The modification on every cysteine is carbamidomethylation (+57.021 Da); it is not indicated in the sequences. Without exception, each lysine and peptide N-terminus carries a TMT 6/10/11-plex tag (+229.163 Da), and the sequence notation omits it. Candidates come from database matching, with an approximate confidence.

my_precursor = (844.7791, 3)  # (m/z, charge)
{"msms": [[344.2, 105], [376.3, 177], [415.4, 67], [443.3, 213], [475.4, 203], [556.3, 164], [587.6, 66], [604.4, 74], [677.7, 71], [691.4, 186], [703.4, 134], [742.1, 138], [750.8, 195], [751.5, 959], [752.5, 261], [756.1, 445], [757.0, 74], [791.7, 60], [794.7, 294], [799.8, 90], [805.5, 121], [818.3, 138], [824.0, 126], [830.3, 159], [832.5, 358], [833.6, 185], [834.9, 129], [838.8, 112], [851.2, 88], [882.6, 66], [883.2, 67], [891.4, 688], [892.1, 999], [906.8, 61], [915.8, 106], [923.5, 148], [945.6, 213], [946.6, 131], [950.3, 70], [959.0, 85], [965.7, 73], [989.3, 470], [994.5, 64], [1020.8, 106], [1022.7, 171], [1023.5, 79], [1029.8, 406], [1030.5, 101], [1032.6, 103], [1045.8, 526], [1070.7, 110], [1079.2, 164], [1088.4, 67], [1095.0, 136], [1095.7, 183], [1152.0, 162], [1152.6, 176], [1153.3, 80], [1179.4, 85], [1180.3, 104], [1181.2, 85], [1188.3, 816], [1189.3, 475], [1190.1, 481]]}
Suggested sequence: unknown
Observed mass: 2531.315 Da

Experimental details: Biological source: Homo sapiens. Experimental condition: fraction: 2. Enzymatic digestion was performed using trypsin. Peptides were fragmented with CID and the spectra were recorded on Orbitrap Fusion Lumos. Fragment tolerance: 0.5 m/z.